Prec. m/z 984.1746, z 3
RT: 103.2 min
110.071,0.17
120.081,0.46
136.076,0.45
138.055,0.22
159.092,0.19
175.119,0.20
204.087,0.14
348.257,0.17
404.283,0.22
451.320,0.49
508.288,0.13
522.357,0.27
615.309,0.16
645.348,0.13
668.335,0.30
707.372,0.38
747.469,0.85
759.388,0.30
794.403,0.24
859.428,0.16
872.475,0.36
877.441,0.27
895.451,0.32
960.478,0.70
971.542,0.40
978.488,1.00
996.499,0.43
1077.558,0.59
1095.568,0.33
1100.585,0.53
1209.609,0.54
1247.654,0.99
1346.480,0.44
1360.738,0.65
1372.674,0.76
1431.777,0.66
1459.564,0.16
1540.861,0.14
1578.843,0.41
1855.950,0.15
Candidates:
* [TMTpro]-VGMDSTTVNYFALFEVINHSFVR - 99%
Modifications: a TMTpro tag on the N-terminus; Molecular formula: C129[13C]7H205N31[15N]2O38S; Calculated mass: 2949.5020 Da; Matched intensity: 65%; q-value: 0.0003; From protein: Sorting nexin-27 (Snx27, Q8K4V4); Residues whose order the peaks leave open: G2-D4, S20-V22
Explained peaks:
y1 +R 175.119
y4 +SFV 508.288
y5 +H 645.348
y6 +N 759.388
y7 +I 872.475
y8 +V 971.542
y9 +E 1100.585
y10 +F 1247.654
y11 +L 1360.738
y12 +A 1431.777
y13 +F 1578.843
y15 +NY 1855.950
b1 +[TMTpro]-V 404.283
b4 +GMD 707.372
b5 +S 794.403
b6 +T 895.451
b7 +T 996.499
b8 +V 1095.568
b9 +N 1209.609
b10 +Y 1372.674
b6-H2O 877.441
b8-H2O 1077.558
imm. H 110.071
imm. F 120.081
imm. Y 136.076

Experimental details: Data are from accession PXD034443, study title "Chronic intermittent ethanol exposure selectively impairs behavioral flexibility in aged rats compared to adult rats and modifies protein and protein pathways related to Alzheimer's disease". Taxon: Rattus norvegicus. enzyme=trypsin. The data come from Q Exactive HF.